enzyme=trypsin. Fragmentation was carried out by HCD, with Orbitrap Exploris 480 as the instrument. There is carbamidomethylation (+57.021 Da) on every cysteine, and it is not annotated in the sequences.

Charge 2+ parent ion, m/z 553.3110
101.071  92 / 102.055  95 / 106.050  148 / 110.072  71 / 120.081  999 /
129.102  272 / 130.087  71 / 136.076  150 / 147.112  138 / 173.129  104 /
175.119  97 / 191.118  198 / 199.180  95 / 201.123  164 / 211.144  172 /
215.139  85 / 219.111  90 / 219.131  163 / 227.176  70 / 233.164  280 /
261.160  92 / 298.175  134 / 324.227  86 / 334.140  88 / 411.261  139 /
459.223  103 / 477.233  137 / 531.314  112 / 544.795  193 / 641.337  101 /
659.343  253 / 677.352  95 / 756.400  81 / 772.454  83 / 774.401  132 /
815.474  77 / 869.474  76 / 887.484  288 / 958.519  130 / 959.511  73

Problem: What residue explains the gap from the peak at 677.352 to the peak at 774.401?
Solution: Subtraction gives 97.049, which matches the residue mass of proline (P) (97.053).

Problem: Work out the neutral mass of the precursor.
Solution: 1104.607 Da, i.e. (m/z − 1.00728) × 2.

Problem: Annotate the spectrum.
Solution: {"106.05": "y_1", "219.13": "y_2", "261.16": "b_2", "477.23": "b_4", "677.35": "b_6", "774.40": "b_7", "887.48": "b_8", "201.12": "y_2-H2O", "411.26": "y_4-H2O", "459.22": "b_4-H2O", "659.34": "b_6-H2O", "756.40": "b_7-H2O", "869.47": "b_8-H2O", "233.16": "a_2", "544.80": "precursor-NH3 2+", "199.18": "int. LL-CO", "211.14": "int. PL", "215.14": "int. TI", "227.18": "int. LL", "298.18": "int. ISP", "324.23": "int. PLL", "120.08": "imm(F)"}

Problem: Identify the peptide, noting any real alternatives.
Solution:
#1 IFDTISPLLS - 99%
Probable co-eluting peptide: FADLQEALAK/2 at m/z 553.30, with y_1 147.11, b_2 219.11, b_3 334.14, y_5 531.31, y_7 772.45, y_9 958.52